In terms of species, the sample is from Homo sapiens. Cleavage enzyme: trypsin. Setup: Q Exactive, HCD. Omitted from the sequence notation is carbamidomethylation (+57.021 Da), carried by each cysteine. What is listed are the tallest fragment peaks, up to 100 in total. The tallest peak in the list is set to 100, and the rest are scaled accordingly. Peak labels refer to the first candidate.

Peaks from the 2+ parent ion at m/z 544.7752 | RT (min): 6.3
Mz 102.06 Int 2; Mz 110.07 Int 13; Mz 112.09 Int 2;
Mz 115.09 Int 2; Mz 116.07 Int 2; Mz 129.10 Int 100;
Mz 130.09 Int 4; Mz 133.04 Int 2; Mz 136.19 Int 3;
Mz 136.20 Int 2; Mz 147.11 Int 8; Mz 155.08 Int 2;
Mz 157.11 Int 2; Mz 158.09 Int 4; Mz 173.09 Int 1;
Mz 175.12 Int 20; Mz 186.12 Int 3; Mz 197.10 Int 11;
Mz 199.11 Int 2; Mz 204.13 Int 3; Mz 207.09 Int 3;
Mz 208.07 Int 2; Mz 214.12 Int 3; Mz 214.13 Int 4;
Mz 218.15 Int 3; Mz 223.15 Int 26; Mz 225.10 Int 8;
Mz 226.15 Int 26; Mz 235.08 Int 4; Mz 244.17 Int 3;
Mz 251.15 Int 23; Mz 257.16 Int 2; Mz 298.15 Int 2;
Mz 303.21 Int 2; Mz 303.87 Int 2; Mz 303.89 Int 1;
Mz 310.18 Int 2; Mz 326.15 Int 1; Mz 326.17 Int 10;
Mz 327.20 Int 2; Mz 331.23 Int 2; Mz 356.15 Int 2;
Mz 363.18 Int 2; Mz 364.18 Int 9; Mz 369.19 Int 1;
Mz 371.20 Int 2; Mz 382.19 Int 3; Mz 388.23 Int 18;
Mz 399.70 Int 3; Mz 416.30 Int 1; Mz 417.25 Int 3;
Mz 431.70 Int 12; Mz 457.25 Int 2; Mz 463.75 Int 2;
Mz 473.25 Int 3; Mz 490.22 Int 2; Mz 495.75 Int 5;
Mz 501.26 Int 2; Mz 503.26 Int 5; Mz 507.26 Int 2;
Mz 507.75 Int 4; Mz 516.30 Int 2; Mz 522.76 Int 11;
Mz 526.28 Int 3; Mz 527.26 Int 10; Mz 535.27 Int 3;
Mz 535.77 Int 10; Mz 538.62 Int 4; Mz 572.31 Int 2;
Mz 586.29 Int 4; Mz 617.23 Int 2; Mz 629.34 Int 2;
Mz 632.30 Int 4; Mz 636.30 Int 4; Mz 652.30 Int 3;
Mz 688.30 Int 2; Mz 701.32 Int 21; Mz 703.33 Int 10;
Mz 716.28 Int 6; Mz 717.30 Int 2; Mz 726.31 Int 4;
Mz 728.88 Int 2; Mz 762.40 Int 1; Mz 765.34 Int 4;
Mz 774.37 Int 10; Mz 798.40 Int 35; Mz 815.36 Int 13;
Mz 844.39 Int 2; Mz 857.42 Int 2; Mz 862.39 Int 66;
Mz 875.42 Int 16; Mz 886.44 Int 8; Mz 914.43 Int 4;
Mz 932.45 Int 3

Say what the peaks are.
175.12 -> y1 +R; 388.23 -> y3 +NV; 503.26 -> y4 +D; 632.30 -> y5 +E; 703.33 -> y6 +A; 774.37 -> y7 +A; 875.42 -> y8 +T; 214.13 -> b2 +GR; 457.25 -> b5 +TAA; 586.29 -> b6 +E; 701.32 -> b7 +D; 815.36 -> b8 +N; 914.43 -> b9 +V; 157.11 -> y1-H2O; 158.09 -> y1-NH3; 257.16 -> y2-NH3; 371.20 -> y3-NH3; 857.42 -> y8-H2O; 507.26 -> y9-H2O^2; 507.75 -> y9-NH3^2; 197.10 -> b2-NH3; 298.15 -> b3-NH3; 369.19 -> b4-NH3; 886.44 -> a9; 535.77 -> precursor-H2O^2; 102.06 -> Imm-E; 112.09 -> Imm-R-NH3

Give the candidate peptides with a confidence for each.
GRTAAEDNVR
Certainty: very high
Other possibilities: nothing close